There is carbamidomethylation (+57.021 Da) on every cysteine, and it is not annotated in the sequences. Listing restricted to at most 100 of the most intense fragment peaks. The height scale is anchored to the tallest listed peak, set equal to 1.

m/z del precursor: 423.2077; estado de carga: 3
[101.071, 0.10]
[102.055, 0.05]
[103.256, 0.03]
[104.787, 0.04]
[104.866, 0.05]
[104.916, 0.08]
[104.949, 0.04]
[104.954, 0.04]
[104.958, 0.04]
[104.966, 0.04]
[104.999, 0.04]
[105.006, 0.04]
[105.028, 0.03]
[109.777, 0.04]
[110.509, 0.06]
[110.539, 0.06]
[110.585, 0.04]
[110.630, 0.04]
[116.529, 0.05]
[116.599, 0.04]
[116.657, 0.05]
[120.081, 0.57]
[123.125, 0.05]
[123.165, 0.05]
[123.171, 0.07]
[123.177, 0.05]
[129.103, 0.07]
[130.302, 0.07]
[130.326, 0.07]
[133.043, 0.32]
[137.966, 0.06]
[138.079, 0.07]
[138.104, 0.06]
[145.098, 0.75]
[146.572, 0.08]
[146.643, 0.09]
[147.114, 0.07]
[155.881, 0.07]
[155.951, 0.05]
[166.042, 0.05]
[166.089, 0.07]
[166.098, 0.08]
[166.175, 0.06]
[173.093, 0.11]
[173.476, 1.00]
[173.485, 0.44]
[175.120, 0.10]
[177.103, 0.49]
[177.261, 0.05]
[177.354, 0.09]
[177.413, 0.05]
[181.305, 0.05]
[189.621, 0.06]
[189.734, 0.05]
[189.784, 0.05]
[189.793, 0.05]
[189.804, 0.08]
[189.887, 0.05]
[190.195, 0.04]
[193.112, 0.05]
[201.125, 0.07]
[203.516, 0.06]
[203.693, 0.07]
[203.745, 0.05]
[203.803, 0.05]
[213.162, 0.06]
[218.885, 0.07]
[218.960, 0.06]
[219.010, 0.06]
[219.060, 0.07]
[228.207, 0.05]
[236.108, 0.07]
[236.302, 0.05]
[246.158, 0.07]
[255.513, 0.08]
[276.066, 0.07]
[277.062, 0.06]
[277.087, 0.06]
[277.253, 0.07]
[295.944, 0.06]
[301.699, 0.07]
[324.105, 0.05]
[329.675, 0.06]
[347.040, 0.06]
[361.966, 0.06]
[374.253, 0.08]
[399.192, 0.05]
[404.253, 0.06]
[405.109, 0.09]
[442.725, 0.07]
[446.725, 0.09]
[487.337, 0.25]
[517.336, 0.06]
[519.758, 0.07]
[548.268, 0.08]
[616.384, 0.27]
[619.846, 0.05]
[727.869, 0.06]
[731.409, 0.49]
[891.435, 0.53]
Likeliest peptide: TAGFCDELKAR (prob. 99%)
Modifications: only the fixed ones
Chemical formula: C53H86N16O18S
Theoretical neutral mass: 1266.6027 Da
Precursor error: -1.1 ppm
Species: Nitratidesulfovibrio vulgaris
Residues the ladder does not order: T1-A2
Fragment assignments:
* 102.06 = immonium E
* 120.08 = immonium F
* 133.04 = immonium C(cam)
* 145.10 = a2+
* 173.09 = b2+
* 175.12 = y1+
* 246.16 = y2+
* 374.25 = y3+
* 405.11 = internal CDE
* 487.34 = y4+
* 519.76 = y8++
* 548.27 = y9++
* 616.38 = y5+
* 731.41 = y6+
* 891.44 = y7+

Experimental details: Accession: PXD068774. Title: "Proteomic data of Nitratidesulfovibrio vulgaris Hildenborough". organism=Nitratidesulfovibrio vulgaris str. Hildenborough. Recorded for this sample: strain: Hildenborough DSM 644; material: whole cell pellet; treatment: no sulfamethoxazole; dose: 0 µM; medium: hydrogen, acetate, sulfate; time: day 31, late stationary phase; extract: tryptic digest of crude extract. Digest: trypsin. Instrument and fragmentation method: Orbitrap Fusion, HCD.